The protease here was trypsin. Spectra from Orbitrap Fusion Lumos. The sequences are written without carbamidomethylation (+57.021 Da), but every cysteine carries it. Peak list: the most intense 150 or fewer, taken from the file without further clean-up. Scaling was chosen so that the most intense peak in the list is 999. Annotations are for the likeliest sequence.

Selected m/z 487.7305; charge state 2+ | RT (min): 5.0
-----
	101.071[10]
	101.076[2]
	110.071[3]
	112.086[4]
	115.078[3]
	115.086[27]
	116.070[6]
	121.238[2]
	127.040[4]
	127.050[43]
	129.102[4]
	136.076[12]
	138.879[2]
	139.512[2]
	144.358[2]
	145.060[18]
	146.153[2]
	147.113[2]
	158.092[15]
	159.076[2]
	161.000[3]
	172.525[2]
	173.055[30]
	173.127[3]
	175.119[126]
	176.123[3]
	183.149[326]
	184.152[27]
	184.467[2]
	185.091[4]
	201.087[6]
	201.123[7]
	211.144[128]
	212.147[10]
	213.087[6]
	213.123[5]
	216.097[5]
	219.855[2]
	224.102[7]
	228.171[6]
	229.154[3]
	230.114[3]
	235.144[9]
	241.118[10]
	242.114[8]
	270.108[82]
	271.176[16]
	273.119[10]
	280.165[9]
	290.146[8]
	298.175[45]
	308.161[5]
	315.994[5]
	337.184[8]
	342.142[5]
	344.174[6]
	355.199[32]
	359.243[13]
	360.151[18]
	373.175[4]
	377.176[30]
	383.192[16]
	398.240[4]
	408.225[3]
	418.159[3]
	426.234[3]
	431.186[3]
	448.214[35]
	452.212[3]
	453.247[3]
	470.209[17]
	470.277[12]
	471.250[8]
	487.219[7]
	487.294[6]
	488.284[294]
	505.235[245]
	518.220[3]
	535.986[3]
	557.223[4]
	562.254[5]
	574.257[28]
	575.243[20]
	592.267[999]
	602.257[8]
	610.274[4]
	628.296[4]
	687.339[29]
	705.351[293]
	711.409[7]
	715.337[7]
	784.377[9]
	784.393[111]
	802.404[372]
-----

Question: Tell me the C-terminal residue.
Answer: R = arginine.

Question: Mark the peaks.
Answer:
175.119	y1 +R
290.146	y2 +D
377.176	y3 +S
448.214	y4 +A
505.235	y5 +G
592.267	y6 +S
705.351	y7 +L
802.404	y8 +P
173.055	b2 +GD
270.108	b3 +P
383.192	b4 +L
158.092	y1-NH3
273.119	y2-NH3
360.151	y3-NH3
431.186	y4-NH3
574.257	y6-H2O
575.243	y6-NH3
687.339	y7-H2O
344.174	y7-H2O^2+
784.393	y8-H2O
452.212	b5-H2O
145.060	a2
242.114	a3
355.199	a4
159.076	AS internal
173.127	LS-CO internal
183.149	PL-CO internal
185.091	DP-CO internal
201.123	LS internal
211.144	PL internal
213.087	DP internal
216.097	SGA internal
280.165	PLS-H2O internal
298.175	PLS internal
426.234	PLSGA internal
112.086	Imm-R-NH3
176.123	y1 isotope
184.152	PL-CO internal isotope
212.147	PL internal isotope

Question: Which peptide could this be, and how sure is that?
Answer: GDPLSGASDR
Certainty: 0.99

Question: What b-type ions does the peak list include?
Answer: b2, b3 and b4.

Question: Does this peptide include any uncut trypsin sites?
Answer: No missed cleavages.